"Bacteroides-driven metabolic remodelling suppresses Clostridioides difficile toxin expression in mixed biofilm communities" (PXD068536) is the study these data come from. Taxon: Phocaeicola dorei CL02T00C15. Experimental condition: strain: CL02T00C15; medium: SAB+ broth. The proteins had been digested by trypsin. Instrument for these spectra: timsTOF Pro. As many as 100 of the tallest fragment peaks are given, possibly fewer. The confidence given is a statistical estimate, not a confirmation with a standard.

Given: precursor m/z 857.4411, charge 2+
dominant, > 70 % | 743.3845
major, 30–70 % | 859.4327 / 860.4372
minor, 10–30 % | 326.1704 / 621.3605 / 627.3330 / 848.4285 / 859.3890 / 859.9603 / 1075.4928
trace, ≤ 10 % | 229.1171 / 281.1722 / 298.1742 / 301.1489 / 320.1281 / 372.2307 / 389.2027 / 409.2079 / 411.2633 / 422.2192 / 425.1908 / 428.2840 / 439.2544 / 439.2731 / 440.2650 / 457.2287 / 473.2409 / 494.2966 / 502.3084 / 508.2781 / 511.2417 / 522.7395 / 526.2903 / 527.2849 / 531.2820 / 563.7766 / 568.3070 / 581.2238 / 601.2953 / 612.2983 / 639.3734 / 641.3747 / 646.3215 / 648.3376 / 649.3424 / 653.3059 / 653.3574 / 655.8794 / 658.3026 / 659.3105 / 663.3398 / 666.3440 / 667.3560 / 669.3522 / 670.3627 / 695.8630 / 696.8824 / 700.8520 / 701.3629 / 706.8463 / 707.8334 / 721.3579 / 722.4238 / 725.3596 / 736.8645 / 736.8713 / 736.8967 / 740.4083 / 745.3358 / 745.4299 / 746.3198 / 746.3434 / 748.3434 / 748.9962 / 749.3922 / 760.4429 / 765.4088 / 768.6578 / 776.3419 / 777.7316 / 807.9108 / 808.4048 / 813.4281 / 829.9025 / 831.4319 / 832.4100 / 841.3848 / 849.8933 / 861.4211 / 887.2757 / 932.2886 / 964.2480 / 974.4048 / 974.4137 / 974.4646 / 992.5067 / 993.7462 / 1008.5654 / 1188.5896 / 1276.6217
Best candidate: VEPISITDPNPEFAGK (prob. 99%)
PTMs: none | Formula: C77H120N18O26 | Bond coverage: 9 of 15 | Precursor neutral mass: 1712.868 Da | Stretches of unproven order: P9-N10, P11-K16
Peak assignments:
648.3376,y(6)
859.4327,y(8) +PN
974.4646,y(9) +D
1075.4928,y(10) +T
1188.5896,y(11) +I
743.3845,y(14)^2+ +PIS
807.9108,y(15)^2+ +E
229.1171,b(2) +VE
326.1704,b(3) +P
439.2544,b(4) +I
526.2903,b(5) +S
639.3734,b(6) +I
740.4083,b(7) +T
508.2781,b(5)-H2O
621.3605,b(6)-H2O
298.1742,a(3)
411.2633,a(4)
848.4285,precursor-H2O^2+
627.3330,int PISITD